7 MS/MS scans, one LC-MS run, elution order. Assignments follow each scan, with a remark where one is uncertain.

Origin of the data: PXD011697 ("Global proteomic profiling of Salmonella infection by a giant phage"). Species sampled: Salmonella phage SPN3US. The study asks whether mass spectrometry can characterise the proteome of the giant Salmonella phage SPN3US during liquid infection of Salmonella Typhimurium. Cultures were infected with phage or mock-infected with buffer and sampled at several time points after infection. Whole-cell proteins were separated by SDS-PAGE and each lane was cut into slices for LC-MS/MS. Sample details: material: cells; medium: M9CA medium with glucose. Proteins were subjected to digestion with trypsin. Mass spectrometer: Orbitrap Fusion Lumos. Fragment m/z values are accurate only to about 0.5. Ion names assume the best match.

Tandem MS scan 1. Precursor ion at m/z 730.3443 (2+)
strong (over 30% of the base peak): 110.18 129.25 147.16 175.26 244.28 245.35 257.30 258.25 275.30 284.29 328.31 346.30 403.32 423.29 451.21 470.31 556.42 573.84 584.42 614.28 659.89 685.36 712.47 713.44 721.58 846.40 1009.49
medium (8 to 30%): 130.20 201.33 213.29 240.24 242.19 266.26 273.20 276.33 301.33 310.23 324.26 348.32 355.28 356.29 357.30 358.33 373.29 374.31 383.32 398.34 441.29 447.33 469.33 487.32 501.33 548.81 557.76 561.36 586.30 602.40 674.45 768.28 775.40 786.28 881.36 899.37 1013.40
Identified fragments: y1+ (147.16), y2+ (275.30), y3+ (346.30), y4+ (447.33), y5+ (561.36), y6+ (674.45), y7+ (775.40), y8+ (846.40), y9+ (1009.49), y10++ (573.84), y12++ (659.89), b4+ (451.21), b5+ (614.28), b6+ (685.36), b7+ (786.28), b8+ (899.37), b9+ (1013.40), b10++ (557.76), y2-H2O+ (257.30), y3-H2O+ (328.31), b7-H2O+ (768.28), b8-H2O+ (881.36), a5+ (586.30), parent-H2O++ (721.58), immonium H (110.18)
Likeliest peptide: (+26.02)-DGDHYATLNTAQK (0.85)
Modifications: an acetaldehyde adduct on the N-terminus | Error: +0.1 ppm | Stretches of unproven order: G2-D3

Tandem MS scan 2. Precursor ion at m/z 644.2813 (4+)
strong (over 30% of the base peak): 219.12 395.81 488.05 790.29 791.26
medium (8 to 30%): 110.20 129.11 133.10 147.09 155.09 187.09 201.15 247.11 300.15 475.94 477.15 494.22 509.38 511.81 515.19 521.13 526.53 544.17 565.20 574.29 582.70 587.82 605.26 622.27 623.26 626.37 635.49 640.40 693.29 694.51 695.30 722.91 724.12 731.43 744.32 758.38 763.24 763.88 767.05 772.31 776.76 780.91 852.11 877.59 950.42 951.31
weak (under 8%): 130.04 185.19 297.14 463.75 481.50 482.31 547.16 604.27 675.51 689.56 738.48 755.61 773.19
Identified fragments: y1+ (147.09), y3+ (494.22), y4+ (622.27), y5+ (693.29), y6+ (790.29), y6++ (395.81), y7+ (950.42), y7++ (475.94), y9++ (582.70), y12++ (744.32), y14++ (877.59), y18+++ (738.48), b2+ (247.11), b13++ (763.24), y1-H2O+ (129.11), y4-H2O+ (604.27), y4-NH3+ (605.26), y6-H2O+ (772.31), a2+ (219.12), immonium H (110.20), y4+ M+1 (623.26), y6+ M+1 (791.26)
Likeliest peptide: M(+15.99)VDALQFHEEHGDVC(+57.02)PAQW(+31.99)EK (0.85)
Modifications: oxidation on M1, carbamidomethylation on C15 and dioxidation on W19 | Error: +0.4 ppm | Stretches of unproven order: M1-V2, A4-F7, H8-E9, E10-G12, W19-E20

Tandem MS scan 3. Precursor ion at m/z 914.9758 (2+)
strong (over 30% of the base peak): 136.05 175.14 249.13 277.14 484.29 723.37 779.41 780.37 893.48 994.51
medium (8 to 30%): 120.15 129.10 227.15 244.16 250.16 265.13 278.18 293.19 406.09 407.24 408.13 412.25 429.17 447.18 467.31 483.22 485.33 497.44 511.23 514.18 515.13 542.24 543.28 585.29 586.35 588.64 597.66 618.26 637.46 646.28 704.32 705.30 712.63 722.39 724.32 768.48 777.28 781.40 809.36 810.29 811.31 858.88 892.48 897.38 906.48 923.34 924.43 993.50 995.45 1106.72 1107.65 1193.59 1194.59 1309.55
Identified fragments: y1+ (175.14), y4+ (484.29), y5+ (585.29), y6+ (722.39), y7+ (779.41), y8+ (892.48), y9+ (993.50), y9++ (497.44), y10+ (1106.72), y11+ (1193.59), b2+ (277.14), b3+ (406.09), b6+ (723.37), y4-NH3+ (467.31), b5-H2O+ (618.26), a2+ (249.13), b6-H2O+ or y6-NH3+ (705.30), immonium Y (136.05), b6+ M+1 (724.32)
Likeliest peptide: IYEDN(+0.98)SLTIGHTPLVR (0.50)

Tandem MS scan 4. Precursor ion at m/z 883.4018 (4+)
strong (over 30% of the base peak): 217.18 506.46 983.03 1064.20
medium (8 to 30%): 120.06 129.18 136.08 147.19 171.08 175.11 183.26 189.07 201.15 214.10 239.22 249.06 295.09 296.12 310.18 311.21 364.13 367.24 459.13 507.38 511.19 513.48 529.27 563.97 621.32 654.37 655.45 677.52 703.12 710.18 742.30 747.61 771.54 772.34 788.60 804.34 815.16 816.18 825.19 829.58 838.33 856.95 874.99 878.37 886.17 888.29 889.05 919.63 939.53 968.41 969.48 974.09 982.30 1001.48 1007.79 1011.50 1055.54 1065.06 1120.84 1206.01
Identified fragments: y1+ (175.11), y4+ (459.13), y7+ (742.30), y9+ (1011.50), y9++ (506.46), y10++ (563.97), y11++ (621.32), y13++ (771.54), y14++ (815.16), y15++ (888.29), y19++ (1120.84), y19+++ (747.61), y21++ (1206.01), y21+++ (804.34), y23+++ (856.95), y25+++ (919.63), b2+ (217.18), b3+ (364.13), b4+ (511.19), b16++ (878.37), a2+ (189.07), y18++ or b19++ (1064.20), immonium F (120.06), immonium Y (136.08)
Likeliest peptide: SEFM(+15.99)TM(+31.99)TSGTGLLYSTFSHYDDIRPGEVGQR (0.80)

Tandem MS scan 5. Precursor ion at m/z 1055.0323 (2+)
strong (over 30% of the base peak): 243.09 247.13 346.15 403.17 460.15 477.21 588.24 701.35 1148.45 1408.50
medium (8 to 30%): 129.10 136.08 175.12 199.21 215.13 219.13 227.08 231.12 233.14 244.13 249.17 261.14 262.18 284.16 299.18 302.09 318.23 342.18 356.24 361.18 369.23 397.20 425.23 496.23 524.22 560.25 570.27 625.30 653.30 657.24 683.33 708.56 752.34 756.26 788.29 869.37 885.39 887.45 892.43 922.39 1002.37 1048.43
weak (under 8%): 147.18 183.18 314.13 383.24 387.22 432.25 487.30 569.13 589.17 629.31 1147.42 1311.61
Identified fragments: y1+ (147.18), y2+ (262.18), y3+ (361.18), y4+ (524.22), y5+ (653.30), y6+ (752.34), y8+ (922.39), y10+ (1148.45), y11+ (1311.61), y12+ (1408.50), b2+ (247.13), b3+ (346.15), b4+ (403.17), b5+ (460.15), b6+ (588.24), b7+ (701.35), y1-H2O+ (129.10), b6-H2O+ (570.27), b7-H2O+ (683.33), a2+ (219.13), a3+ (318.23), a5+ (432.25), a6+ (560.25), immonium Y (136.08), b6+ M+1 (589.17)
Likeliest peptide: (+26.02)-YGVGGQLPYPEGLVEYVDK (0.90)
Modifications: an acetaldehyde adduct on the N-terminus | Error: +1.6 ppm | Stretches of unproven order: Y1-G2, P10-E11, G12-L13

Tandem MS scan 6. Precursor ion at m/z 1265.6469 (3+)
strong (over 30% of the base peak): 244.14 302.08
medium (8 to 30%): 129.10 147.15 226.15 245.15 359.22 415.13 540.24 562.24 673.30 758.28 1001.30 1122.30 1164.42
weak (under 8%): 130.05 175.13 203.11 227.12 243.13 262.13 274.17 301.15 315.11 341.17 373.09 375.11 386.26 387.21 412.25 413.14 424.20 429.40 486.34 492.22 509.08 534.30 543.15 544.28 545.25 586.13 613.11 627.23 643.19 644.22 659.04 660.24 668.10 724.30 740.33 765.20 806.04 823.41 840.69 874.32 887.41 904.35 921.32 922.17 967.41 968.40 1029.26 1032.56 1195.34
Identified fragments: y1+ (147.15), y2+ (244.14), y3+ (359.22), y6+ (673.30), y10+ (1164.42), b2+ (203.11), b3+ (302.08), b4+ (415.13), b5+ (562.24), b7+ (823.41), b11++ (627.23), y1-H2O+ (129.10), y2-H2O+ (226.15), y3-H2O+ (341.17), a3+ (274.17), a4+ (387.21), y9+ or y18-NH3++ (1001.30)
Likeliest peptide: SDVLFNFNKSTLK(+57.02)PEGQQALDQLYSQLSNLDPK (0.25); SDVLFNFNK(+57.02)STLKPEGQQALDQLYSQLSNLDPK (0.10)
Same sequence; the site is what is uncertain.

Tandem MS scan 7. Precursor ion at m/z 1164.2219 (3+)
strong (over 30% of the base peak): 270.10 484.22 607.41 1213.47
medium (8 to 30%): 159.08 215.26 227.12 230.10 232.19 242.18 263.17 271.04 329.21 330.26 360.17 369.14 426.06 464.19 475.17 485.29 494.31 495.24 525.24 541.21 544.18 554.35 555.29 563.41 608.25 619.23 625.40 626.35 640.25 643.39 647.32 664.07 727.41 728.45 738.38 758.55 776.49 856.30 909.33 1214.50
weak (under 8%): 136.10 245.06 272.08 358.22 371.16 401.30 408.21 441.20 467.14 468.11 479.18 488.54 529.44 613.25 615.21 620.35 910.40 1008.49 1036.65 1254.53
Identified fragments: y3+ (360.17), y4+ (475.17), y6+ (727.41), y7+ (856.30), y10+ (1213.47), y10++ (607.41), y11++ (664.07), b2+ (270.10), b3+ (369.14), b4+ (484.22), b7+ (909.33), b8+ (1008.49), b13++ (776.49), b4-NH3+ (467.14), a2+ (242.18), a5+ (619.23), b5+ or y18+++ (647.32), immonium Y (136.10), b4+ M+1 (485.29), b7+ M+1 (910.40), y10+ M+1 (1214.50)
Likeliest peptide: (+26.02)-DQVDYM(+15.99)DVSTQQVVSVGASLIPFLEHDDANR (0.40)